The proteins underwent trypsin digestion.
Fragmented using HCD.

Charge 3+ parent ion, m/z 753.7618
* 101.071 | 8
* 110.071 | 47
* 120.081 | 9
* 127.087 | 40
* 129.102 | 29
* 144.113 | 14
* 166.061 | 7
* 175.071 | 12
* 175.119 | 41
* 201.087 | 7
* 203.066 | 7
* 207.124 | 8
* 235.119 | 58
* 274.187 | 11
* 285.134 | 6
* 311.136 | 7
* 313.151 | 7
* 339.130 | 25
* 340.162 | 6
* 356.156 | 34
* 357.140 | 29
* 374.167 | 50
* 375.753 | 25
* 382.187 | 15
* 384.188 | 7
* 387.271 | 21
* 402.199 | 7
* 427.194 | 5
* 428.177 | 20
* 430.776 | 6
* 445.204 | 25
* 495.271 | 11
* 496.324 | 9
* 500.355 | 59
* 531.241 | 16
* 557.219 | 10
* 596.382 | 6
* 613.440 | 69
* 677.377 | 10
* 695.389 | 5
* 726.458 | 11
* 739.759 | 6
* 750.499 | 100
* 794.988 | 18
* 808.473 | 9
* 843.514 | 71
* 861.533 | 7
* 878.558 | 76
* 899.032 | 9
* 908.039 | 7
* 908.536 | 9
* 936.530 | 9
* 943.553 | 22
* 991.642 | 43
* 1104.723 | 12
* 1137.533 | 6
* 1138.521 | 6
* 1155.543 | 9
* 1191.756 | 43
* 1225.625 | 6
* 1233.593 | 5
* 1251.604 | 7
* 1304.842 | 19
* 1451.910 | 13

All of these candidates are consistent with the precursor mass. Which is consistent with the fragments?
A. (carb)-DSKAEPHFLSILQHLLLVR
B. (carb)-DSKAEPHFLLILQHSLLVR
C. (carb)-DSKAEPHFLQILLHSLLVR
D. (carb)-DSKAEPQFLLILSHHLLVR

(carb)-DSKAEPHFLSILQHLLLVR, choice A. b and y ions matched in the spectrum: 23 for A, 15 for B, 15 for C and 10 for D.

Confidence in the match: fairly confident
Close rivals: DSK(carb)AEPHFLSILQHLLLVR - doubtful
Fragment annotation (first sequence):
mz,ion
750.499,y6
878.558,y7
843.514,y14²⁺
613.440,y5
500.355,y4
235.119,int. PH
374.167,b3
110.071,immonium H
991.642,y8
1191.756,y10
175.119,y1
356.156,b3-H2O
357.140,b3-NH3
375.753,y6²⁺
445.204,b4
943.553,y16²⁺
387.271,y3
428.177,b4-NH3
1304.842,y11
794.988,y13²⁺
382.187,int. PHF
1451.910,y12
1104.723,y9
495.271,int. PHFL
274.187,y2
726.458,y12²⁺
557.219,b5-NH3
120.081,immonium F
1155.543,b10
496.324,y8²⁺
899.032,y15-H2O²⁺
908.536,y15²⁺ M+1
207.124,int. PH-CO
101.071,immonium Q
201.087,int. AE
861.533,y7-NH3
908.039,y15²⁺
1251.604,b11-NH3
285.134,int. HF
596.382,y10²⁺
1138.521,b10-NH3
1137.533,b10-H2O
695.389,int. PHFLSI
427.194,b4-H2O